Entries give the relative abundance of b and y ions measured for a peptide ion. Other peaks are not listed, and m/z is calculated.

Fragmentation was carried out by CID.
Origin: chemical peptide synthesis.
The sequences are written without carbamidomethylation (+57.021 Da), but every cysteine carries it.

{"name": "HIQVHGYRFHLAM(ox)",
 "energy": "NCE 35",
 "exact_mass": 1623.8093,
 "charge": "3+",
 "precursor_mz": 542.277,
 "mz_array": [166.053,237.090,244.120,251.150,308.172,336.682,350.174,379.209,418.214,477.237,478.277,487.233,496.265,505.747,569.799,574.277,615.336,634.302,638.328,672.358,687.840,694.870,730.389,744.382,790.403,835.421,953.466,991.522,1010.488,1138.590,1147.547],
 "intensity_array": [7,13,1,14,6,3,7,2,2,10,14,66,13,7,4,7,4,3,52,2,42,52,100,32,1,1,3,1,4,2,1],
 "assignment": ["y1","y2","y4^2","b2","b5^2","b6^2","y3","b3","b7^2","y7^2","b4","y4","b8^2","y8^2","b9^2","y9^2","b5","y5","b10^2","b6","y11^2","b11^2","b12^2","y12^2","y6","b7","y7","b8","y8","b9","y9"]}

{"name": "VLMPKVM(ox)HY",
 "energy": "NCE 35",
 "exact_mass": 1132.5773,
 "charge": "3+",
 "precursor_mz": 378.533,
 "mz_array": [160.074,182.081,213.160,283.126,285.178,319.140,344.200,347.173,395.699,408.230,441.253,461.220,466.175,476.759,517.762,565.244,569.348,668.416,693.339,790.392,815.452,921.432],
 "intensity_array": [1,1,11,1,1,1,1,2,9,1,1,100,1,1,15,1,1,1,1,1,1,1],
 "assignment": ["y2^2","y1","b2","y4^2","b5^2","y2","b3","y5^2","y6^2","b7^2","b4","y7^2","y3","b8^2","y8^2","y4","b5","b6","y5","y6","b7","y7"]}

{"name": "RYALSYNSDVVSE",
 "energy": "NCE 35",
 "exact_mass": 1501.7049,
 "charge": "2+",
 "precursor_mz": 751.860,
 "mz_array": [235.092,320.172,334.161,391.209,433.229,478.235,504.293,535.749,548.256,585.283,591.325,634.817,635.288,678.333,754.388,868.431,912.395,955.463,999.427,1070.490,1112.511,1169.559,1183.548,1268.627,1346.611,1355.659],
 "intensity_array": [23,1,15,4,3,1,16,7,3,41,10,68,68,62,1,10,6,5,11,14,4,66,1,100,1,3],
 "assignment": ["y2","b2","y3","b3","y4","b8^2","b4","b9^2","y5","b10^2","b5","b11^2","y6","b12^2","b6","b7","y8","b8","y9","b9","y10","b10","y11","b11","y12","b12"]}

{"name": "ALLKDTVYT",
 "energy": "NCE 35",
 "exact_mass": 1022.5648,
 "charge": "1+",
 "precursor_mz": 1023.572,
 "mz_array": [298.213,382.197,426.307,483.245,541.334,598.272,642.382,726.367,741.451,839.451,904.514,952.535],
 "intensity_array": [2,1,8,1,16,1,11,9,100,6,89,1],
 "assignment": ["b3","y3","b4","y4","b5","y5","b6","y6","b7","y7","b8","y8"]}

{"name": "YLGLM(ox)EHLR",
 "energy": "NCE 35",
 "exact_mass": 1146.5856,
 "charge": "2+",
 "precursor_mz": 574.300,
 "mz_array": [175.119,277.155,288.203,334.176,351.174,407.716,425.262,436.226,447.260,487.244,492.768,554.305,594.296,701.340,723.338,814.424,860.397,871.445,973.481,984.530],
 "intensity_array": [4,17,9,14,6,4,10,100,5,1,27,15,2,32,3,8,8,92,11,1],
 "assignment": ["y1","b2","y2","b3","y5^2","y6^2","y3","y7^2","b4","b8^2","y8^2","y4","b5","y5","b6","y6","b7","y7","b8","y8"]}

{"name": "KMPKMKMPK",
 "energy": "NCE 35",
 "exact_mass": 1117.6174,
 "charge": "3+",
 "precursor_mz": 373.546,
 "mz_array": [147.113,179.101,188.107,243.149,244.166,252.154,260.143,308.669,317.674,357.195,372.717,375.206,381.722,430.248,438.237,485.290,486.763,495.768,503.301,616.331,634.341,744.426,875.466],
 "intensity_array": [15,1,1,11,12,4,7,6,11,14,1,1,3,100,11,15,20,57,11,4,4,1,1],
 "assignment": ["y1","b3^2","y3^2","b4^2","y2","y4^2","b2","b5^2","y5^2","b3","b6^2","y3","y6^2","y7^2","b7^2","b4","b8^2","y8^2","y4","b5","y5","b6","b7"]}